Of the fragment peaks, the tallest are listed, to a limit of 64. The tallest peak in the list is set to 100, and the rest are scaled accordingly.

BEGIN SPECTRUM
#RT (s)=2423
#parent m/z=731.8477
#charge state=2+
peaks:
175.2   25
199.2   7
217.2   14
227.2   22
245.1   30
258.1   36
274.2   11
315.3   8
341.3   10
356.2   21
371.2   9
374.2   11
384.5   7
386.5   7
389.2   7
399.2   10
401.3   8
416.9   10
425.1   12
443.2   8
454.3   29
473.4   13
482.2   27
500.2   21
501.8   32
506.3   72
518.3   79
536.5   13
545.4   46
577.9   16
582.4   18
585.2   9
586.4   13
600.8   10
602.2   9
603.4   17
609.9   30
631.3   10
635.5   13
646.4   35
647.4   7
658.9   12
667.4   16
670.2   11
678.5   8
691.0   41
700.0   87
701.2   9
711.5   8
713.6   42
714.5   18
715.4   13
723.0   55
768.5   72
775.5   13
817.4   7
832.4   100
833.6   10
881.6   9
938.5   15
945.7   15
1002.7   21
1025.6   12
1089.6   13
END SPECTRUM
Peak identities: 175.2 (y1) | 274.2 (y2) | 518.3 (y4) | 646.4 (y5) | 775.5 (y6) | 832.4 (y7) | 416.9 (y7++) | 945.7 (y8) | 1002.7 (y9) | 501.8 (y9++) | 1089.6 (y10) | 545.4 (y10++) | 609.9 (y11++) | 667.4 (y12++) | 245.1 (b2) | 374.2 (b3) | 631.3 (b6) | 817.4 (b8) | 227.2 (b2-H2O) | 356.2 (b3-H2O) | 443.2 (b4-H2O) | 500.2 (b5-H2O) | 217.2 (a2) | 473.4 (y8++ or b9++) | 723.0 (precursor-H2O++) | 647.4 (y5 13C) | 833.6 (y7 13C)
Putative peptide: EDESGIGEKPM(+15.99)VR
Reliability: secure, 99%
Alternative assignments: none in contention
PTMs: oxidation on M11; Error: +2.7 ppm; Cleavages seen: 11 of 12; Residues the ladder does not order: P10-M11

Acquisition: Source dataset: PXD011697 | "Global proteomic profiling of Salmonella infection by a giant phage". The sample under study is from Salmonella phage SPN3US. Sample details: material: cells; medium: M9CA medium with glucose. Digest: trypsin. Source instrument: Orbitrap Fusion Lumos. Low-resolution MS/MS; allow 0.5 m/z on fragment masses.